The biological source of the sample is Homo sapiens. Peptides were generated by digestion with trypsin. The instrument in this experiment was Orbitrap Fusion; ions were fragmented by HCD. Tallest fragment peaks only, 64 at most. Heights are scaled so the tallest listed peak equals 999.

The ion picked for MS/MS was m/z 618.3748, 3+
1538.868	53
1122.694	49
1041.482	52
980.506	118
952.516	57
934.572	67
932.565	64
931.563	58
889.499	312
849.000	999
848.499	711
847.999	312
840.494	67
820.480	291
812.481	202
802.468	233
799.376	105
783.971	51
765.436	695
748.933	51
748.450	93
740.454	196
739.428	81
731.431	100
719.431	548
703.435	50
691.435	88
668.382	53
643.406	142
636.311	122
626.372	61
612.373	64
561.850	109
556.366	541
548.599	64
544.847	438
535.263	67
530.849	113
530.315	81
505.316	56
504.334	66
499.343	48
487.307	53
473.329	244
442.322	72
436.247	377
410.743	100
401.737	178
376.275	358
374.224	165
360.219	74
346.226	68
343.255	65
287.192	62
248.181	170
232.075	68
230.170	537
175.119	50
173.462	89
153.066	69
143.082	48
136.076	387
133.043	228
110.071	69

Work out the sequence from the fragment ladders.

The precursor has m/z 618.3748 and charge 3+, which gives a neutral mass of 1852.103 Da.

y fragments, read from the C-terminus, starting with one water and one proton (19.018):
y1 376.275: +357.257 = K(+229.16)
y2 505.316: +129.041 = E
y3 668.382: +163.066 = Y
y4 765.436: +97.054 = P
y5 1122.694: +357.258 = K(+229.16)
End of the y ladder to MH+: 730.42 = an unresolved gap

b series | from N-terminus | start H+ (1.007):
b1 287.192: +286.185 = G with the terminal +229.16
b2 374.224: +87.032 = S
b ion 731.431: +357.207 = an unresolved gap

What the steps support is (+229.16)-GS<357.207>K(+229.16)PYEK(+229.16); they leave the rest open.

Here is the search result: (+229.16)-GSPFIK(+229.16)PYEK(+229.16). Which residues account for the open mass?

357.207: PFI, 357.205 by calculation
Total: 1852.107 Da calculated, 1852.103 Da from the precursor.

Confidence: 0.99
Assigned peaks: {"imm. Y": 136.076, "tag ion": 230.170, "b1": 287.192, "a2": 346.226, "b2": 374.224, "y1": 376.275, "y2-H2O": 487.307, "y2": 505.316, "b6++": 544.847, "y5++": 561.850, "p-H2O+++": 612.373, "y3": 668.382, "a5": 703.435, "b5": 731.431, "b9++": 739.428, "y8++": 740.454, "y4": 765.436, "y9++": 783.971, "y5": 1122.694}